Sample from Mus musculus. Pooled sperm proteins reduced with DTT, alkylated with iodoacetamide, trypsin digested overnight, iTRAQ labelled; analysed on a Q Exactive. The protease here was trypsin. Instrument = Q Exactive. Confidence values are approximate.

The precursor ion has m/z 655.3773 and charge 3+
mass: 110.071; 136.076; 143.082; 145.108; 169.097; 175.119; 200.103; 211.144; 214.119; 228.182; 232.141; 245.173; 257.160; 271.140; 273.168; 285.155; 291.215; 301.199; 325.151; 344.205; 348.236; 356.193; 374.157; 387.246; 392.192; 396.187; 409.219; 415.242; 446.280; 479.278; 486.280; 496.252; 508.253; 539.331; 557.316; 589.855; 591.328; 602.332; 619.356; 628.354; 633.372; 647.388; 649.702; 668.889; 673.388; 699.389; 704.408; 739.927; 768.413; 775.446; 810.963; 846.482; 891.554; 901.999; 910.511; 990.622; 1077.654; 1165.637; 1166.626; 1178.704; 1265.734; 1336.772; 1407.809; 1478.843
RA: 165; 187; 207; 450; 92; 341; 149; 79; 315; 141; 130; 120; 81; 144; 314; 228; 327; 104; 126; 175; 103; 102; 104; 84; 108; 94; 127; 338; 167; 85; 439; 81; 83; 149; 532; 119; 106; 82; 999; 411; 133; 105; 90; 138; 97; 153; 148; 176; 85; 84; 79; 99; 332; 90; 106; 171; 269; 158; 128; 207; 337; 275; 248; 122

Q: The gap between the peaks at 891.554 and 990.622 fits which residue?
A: Gap 99.068: valine (V), residue mass 99.068.

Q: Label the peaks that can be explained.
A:
ion	m/z
y1 +R	175.119
y3 +FS	409.219
y5 +PI	619.356
y6 +K[+144.1021]	891.554
y6++	446.280
y7 +V	990.622
y8 +S	1077.654
y8++	539.331
y9 +T	1178.704
y9++	589.855
y10 +S	1265.734
y10++	633.372
y11 +A	1336.772
y11++	668.889
y12 +A	1407.809
y12++	704.408
y13 +A	1478.843
y13++	739.927
y14++ +A	775.446
y15++ +A	810.963
y16++ +A	846.482
b1 +[+144.1021]-Q	273.168
b2 +A	344.205
b3 +A	415.242
b4 +A	486.280
b5 +A	557.316
b6 +A	628.354
b7 +A	699.389
b12++	673.388
y3-NH3	392.192
y5-NH3	602.332
b8-H2O	768.413
a1	245.173
a3	387.246
prec-NH3+++	649.702
AA internal	143.082
PI internal	211.144
AAA internal	214.119
AAAA internal	285.155
whole tag	145.108

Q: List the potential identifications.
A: [+144.1021]-QAAAAAASTSVK[+144.1021]PIFSR
Probability: 99%

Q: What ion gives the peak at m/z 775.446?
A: At m/z 775.446 the ion is y14++, which denotes the last 14 residues (AAAASTSVKPIFSR), charge 2+.

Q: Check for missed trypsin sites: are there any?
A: No, none.

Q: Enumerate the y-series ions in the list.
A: y1, y3, y5, y6, y7, y8, y9, y10, y11, y12, y13, y14, y15 and y16.

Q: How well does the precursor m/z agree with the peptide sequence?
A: Compared with the calculated m/z (655.3771), the error amounts to +0.3 ppm.